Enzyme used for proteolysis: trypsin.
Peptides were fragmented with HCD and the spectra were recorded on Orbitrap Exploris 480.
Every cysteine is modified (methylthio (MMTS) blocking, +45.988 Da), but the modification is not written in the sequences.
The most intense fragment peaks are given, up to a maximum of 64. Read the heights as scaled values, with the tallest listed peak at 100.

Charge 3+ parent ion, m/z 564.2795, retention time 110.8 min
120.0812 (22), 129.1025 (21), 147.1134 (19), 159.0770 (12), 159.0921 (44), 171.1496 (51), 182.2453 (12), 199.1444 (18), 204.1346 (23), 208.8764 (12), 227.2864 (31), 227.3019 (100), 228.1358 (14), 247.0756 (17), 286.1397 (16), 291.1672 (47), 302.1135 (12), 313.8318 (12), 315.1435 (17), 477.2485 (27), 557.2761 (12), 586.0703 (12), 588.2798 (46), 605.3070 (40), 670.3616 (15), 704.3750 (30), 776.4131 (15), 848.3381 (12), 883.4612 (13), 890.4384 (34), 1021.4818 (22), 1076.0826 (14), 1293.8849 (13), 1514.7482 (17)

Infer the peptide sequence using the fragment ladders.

Precursor m/z = 564.2795, charge = 3+, neutral mass = 1689.817 Da.

y ladder from the C-terminus, baseline water + proton = 19.018:
y1 147.1134: +128.0956 = K
y2 204.1346: +57.0212 = G
y3 291.1672: +87.0326 = S
y4 477.2485: +186.0813 = W
y5 605.3070: +128.0585 = Q
y6 704.3750: +99.0680 = V
y 890.4384: +186.0634 = a gap that may be W, or A + D, or E + G (this step gives no order)
y 1021.4818: +131.0434 = M
From the end of the y ladder to the whole peptide (MH+): 669.34 = a gap, not read here

b ladder, starting at 1.007 for a proton, read from the N-terminus:
b2 199.1444: +198.1371 = possibly V + V
b 557.2761: +358.1317 = a gap, not read here
b 670.3616: +113.0855 = L/I

These steps get as far as <gap 198.1371><gap 358.1317>LM<gap 186.0634>VQWSGK, leaving the gaps open. Read L as L or I.

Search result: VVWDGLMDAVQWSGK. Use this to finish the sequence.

198.1371 = VV (calculated 198.137)
358.1317 = WDG (calculated 358.128)
186.0634 = DA (calculated 186.064)
Peptide mass: 1689.818 Da (calculated).

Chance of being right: 99%
Peak assignments: 171.1496 [a2] | 291.1672 [y3] | 588.2798 [y5-NH3] | 159.0921 [immonium W] | 605.3070 [y5] | 890.4384 [y8] | 704.3750 [y6] | 477.2485 [y4] | 204.1346 [y2] | 1021.4818 [y9] | 129.1025 [y1-H2O] | 147.1134 [y1] | 199.1444 [b2] | 247.0756 [internal MD] | 286.1397 [internal DGL] | 670.3616 [b6] | 228.1358 [internal VQ] | 302.1135 [internal WD] | 557.2761 [b5]